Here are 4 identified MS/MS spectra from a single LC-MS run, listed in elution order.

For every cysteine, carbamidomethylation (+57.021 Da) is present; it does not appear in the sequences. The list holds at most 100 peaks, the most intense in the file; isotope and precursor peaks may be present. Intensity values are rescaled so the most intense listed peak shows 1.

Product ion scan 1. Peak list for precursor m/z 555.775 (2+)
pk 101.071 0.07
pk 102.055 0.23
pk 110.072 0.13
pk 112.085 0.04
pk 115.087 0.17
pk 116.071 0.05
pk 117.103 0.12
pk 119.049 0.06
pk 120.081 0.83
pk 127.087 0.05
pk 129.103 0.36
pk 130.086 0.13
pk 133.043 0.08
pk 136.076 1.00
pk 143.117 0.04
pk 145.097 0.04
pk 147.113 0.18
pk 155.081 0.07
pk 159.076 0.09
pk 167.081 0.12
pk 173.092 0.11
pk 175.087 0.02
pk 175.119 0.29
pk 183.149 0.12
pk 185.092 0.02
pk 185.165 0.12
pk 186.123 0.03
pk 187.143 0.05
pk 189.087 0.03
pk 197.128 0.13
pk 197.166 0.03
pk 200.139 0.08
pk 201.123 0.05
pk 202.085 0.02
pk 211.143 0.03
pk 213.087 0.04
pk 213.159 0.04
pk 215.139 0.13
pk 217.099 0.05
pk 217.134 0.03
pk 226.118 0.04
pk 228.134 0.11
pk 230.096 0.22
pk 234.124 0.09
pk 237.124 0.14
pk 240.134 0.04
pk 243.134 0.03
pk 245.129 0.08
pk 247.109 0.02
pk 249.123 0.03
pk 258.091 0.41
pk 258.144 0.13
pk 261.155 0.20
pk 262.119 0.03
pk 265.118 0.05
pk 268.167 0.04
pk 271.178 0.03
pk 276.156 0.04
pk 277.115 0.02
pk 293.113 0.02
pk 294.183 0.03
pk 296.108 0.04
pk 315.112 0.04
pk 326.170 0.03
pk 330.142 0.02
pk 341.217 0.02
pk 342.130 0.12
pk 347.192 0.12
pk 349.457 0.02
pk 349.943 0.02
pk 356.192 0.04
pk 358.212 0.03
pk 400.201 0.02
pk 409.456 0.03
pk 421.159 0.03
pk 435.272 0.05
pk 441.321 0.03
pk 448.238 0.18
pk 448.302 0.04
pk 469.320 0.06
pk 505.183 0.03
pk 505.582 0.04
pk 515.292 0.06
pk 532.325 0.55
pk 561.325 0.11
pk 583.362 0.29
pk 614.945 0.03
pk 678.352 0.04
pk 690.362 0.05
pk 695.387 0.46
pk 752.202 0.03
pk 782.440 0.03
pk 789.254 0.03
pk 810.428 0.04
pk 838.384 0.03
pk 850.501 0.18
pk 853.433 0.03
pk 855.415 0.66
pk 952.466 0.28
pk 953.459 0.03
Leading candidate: ASPCYPFIR
Match confidence: 0.99
Interpreted peaks:
immonium F 120.081
immonium C(cam) 133.043
immonium Y 136.076
b2 159.076
internal-SP-H2O 167.081
y1 175.119
internal-SP 185.092
internal-PF-CO 217.134
a3 228.134
internal-PC-CO 230.096
internal-PF 245.129
internal-PC 258.091
y2-NH3 271.178
internal-PFI 358.212
y3 435.272
y4-NH3 515.292
y4 532.325
y5-NH3 678.352
y5 695.387
y6-NH3 838.384
y6 855.415
y7 952.466
Probable co-eluting peptide: KLNLPDEYEITAEK (3+), giving y1 147.113, y2 276.156, y3 347.192, y4 448.238, y5 561.325, y6 690.362, y7 853.433

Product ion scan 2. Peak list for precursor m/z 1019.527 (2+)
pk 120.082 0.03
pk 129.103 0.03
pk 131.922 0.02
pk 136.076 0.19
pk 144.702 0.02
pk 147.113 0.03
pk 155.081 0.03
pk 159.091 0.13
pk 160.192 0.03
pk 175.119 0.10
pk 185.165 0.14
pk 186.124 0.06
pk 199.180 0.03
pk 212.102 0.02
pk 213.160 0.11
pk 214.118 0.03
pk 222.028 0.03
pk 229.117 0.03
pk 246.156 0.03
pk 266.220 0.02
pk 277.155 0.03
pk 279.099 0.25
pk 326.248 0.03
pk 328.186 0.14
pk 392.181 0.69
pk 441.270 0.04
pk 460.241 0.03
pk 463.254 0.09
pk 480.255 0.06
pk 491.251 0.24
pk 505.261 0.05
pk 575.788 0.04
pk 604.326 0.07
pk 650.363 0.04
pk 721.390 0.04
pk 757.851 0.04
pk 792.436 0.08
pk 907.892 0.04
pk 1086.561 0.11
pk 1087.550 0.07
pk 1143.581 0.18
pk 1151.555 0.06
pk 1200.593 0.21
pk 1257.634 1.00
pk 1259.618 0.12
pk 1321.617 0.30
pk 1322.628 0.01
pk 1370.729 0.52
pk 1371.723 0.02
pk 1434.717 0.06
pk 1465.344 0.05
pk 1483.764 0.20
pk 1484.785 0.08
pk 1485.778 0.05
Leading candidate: YDLVIIGGGPGGM[+15.9949]AAGIYAAR
Match confidence: 0.99
Interpreted peaks:
immonium Y 136.076
y1 175.119
internal-GGP 212.102
y2 246.156
b2 279.099
internal-DLV 328.186
b3 392.181
internal-DLVI 441.270
a4 463.254
y4 480.255
b4 491.251
y12^2 575.788
b5 604.326
y6 650.363
y7 721.390
y8 792.436
y12-CH4SO 1086.561
y15-CH4SO 1257.634
y15 1321.617
y15+i 1322.628
y16 1434.717

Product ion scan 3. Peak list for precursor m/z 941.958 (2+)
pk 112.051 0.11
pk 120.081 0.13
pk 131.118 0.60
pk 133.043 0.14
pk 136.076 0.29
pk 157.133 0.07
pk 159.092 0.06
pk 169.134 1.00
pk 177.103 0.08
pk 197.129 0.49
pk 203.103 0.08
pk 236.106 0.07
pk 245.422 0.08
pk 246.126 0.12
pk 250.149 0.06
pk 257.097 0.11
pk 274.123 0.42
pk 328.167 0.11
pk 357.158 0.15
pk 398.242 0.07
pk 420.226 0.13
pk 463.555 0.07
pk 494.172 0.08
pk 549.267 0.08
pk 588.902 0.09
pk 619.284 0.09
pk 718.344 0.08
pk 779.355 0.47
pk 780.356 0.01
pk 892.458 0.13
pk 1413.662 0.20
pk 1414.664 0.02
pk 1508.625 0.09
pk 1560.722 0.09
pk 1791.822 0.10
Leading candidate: LCPVMSGFVITEESWK
Match confidence: 0.90
Interpreted peaks:
immonium F 120.081
immonium C(cam) 133.043
immonium W 159.092
a2 246.126
b2 274.123
internal-PVM 328.167
internal-CPV 357.158
y3 420.226
y4 549.267
y6 779.355
y6+i 780.356
y7 892.458
y12 1413.662
y12+i 1414.664

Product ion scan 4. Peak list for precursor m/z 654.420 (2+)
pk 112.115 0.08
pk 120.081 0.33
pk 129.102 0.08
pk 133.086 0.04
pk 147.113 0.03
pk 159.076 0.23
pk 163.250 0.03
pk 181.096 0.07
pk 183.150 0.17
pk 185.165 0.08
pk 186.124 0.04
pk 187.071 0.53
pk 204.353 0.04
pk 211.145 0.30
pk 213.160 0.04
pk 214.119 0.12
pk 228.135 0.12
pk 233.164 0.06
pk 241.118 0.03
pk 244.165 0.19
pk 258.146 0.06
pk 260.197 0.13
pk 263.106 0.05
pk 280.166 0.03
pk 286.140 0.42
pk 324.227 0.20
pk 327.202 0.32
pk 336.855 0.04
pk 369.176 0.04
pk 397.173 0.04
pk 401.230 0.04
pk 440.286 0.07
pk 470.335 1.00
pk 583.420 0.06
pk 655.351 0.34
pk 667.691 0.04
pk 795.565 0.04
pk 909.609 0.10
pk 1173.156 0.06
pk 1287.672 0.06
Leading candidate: DAVINVLIPLLK
Match confidence: 0.99
Interpreted peaks:
y1-H2O 129.102
y1 147.113
a2 159.076
internal-IP-CO 183.150
internal-VI-CO 185.165
internal-NV-CO 186.124
b2 187.071
internal-IP 211.145
internal-VI 213.160
internal-NV 214.119
internal-IN 228.135
a3 258.146
y2 260.197
b3 286.140
internal-LIP 324.227
internal-VIN 327.202
internal-INVL 440.286
y4 470.335
y5 583.420
y7 795.565
y8 909.609

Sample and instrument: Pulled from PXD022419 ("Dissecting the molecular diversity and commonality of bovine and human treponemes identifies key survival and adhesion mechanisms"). Sample conditions: organism: Treponema pedis; material: cell pellet. For digestion, trypsin was used. These spectra were measured on Q Exactive.